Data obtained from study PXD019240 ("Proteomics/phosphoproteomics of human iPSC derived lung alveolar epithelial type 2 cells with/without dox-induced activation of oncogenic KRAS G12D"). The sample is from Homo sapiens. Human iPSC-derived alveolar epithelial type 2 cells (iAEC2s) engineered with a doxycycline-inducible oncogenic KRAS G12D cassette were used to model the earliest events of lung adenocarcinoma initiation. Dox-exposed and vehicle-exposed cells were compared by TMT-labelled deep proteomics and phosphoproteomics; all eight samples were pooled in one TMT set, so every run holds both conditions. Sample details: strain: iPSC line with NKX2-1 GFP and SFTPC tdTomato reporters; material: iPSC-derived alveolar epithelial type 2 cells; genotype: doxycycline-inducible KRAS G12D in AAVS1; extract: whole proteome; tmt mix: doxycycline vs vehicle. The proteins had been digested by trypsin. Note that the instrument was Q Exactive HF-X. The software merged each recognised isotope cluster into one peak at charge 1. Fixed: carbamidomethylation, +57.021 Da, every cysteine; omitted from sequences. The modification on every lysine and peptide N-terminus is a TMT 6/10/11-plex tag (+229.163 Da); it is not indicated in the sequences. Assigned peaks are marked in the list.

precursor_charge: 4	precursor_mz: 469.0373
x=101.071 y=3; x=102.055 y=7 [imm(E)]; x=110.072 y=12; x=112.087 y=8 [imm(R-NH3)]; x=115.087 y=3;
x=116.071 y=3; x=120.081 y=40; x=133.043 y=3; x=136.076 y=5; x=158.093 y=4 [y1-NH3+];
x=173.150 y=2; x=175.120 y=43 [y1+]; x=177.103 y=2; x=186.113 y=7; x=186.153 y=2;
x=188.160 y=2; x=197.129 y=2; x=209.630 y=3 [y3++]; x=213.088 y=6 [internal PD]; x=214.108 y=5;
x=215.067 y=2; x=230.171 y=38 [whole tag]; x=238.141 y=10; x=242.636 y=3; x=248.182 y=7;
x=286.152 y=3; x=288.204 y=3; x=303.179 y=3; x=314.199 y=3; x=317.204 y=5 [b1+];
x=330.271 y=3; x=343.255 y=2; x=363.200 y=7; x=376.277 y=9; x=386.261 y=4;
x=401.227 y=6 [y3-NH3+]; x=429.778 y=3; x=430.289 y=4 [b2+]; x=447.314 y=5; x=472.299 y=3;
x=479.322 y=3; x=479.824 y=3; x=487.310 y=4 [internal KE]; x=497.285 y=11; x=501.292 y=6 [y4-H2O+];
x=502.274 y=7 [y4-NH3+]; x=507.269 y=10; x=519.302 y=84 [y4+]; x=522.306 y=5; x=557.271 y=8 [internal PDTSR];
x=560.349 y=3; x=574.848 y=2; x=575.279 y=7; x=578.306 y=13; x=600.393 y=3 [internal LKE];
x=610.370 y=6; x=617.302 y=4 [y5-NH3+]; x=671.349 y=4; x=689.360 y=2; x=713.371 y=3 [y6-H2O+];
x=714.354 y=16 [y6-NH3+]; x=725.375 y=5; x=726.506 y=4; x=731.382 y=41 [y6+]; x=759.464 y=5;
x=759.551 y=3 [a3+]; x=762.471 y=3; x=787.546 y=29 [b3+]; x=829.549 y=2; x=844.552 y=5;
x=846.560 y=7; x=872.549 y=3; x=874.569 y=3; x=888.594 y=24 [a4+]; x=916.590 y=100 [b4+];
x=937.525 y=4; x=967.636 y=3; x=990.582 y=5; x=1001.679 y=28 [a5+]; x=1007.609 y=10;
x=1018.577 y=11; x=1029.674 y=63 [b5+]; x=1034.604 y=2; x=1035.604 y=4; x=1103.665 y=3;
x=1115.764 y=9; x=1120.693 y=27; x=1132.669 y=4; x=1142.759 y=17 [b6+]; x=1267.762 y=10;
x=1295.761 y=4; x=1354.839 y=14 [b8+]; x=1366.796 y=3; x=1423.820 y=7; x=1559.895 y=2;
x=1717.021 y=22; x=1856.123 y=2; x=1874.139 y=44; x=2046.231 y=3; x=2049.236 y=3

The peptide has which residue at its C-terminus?
R, that is, arginine.

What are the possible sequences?
1. SLKELIPDTSRR (confidence 99%)

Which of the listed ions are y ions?
y1, y3, y4 and y6.

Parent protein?
Nuclear cap-binding protein subunit 3 (NCBP3, Q53F19), residues 55 to 66.